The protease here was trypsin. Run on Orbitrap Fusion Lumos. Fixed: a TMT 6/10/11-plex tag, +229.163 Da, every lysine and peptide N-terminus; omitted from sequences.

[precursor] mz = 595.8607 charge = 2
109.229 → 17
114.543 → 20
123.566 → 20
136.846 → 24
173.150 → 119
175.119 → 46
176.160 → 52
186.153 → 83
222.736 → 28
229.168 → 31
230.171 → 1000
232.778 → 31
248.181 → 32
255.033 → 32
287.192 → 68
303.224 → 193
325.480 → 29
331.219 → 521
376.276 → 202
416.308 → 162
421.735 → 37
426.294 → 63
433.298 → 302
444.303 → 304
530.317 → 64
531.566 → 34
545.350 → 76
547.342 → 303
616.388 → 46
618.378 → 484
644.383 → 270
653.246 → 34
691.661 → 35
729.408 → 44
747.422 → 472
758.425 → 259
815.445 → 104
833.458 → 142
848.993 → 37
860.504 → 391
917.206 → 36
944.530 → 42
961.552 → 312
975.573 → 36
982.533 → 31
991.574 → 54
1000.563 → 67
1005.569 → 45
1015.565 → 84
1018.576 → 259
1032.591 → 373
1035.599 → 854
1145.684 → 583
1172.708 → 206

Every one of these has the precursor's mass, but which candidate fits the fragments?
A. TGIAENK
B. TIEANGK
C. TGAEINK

B = TIEANGK.

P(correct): 0.99
Annotated peaks:
230.171  cleaved tag
303.224  a1
331.219  b1
376.276  y1
416.308  a2
426.294  b2-H2O
433.298  y2
444.303  b2
530.317  y3-NH3
545.350  a3
547.342  y3
616.388  a4
618.378  y4
644.383  b4
729.408  y5-H2O
747.422  y5
758.425  b5
815.445  b6
860.504  y6